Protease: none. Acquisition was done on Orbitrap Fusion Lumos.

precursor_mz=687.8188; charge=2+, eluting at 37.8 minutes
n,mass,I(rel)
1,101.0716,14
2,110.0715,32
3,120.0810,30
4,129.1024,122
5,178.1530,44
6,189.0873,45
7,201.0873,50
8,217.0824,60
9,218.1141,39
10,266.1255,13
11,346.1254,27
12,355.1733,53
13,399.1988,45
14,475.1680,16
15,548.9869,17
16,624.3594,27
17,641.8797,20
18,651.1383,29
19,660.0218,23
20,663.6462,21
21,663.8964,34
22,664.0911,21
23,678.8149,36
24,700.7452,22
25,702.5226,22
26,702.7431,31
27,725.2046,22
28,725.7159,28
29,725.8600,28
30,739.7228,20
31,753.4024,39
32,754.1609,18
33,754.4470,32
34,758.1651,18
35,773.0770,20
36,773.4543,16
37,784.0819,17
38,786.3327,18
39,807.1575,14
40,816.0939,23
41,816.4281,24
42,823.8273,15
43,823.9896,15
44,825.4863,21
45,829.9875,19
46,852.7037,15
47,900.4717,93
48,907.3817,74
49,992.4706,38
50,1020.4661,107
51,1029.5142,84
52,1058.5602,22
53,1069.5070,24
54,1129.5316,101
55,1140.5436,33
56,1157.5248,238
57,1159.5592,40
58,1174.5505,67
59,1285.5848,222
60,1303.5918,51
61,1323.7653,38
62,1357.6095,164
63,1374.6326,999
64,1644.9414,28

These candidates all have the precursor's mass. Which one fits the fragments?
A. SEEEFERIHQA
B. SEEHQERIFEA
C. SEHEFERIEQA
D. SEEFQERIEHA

Option A: SEEEFERIHQA. Matched b and y fragment ions: 13 for A, 4 for B, 4 for C and 4 for D.

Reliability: 99%
Interpreted peaks: 1374.6326: prec+ | 1157.5248: b9+ | 1285.5848: b10+ | 1020.4661: b8+ | 1129.5316: a9+ | 900.4717: y7+ | 1029.5142: y8+ | 907.3817: b7+ | 217.0824: b2+ | 355.1733: y3+ | 201.0873: y2-NH3+ | 189.0873: a2+ | 218.1141: y2+ | 753.4024: y6+ | 992.4706: a8+ | 678.8149: prec-H2O++ | 1140.5436: y9-H2O+ | 110.0715: imm. H | 120.0810: imm. F | 346.1254: b3+ | 624.3594: y5+ | 475.1680: b4+ | 101.0716: imm. Q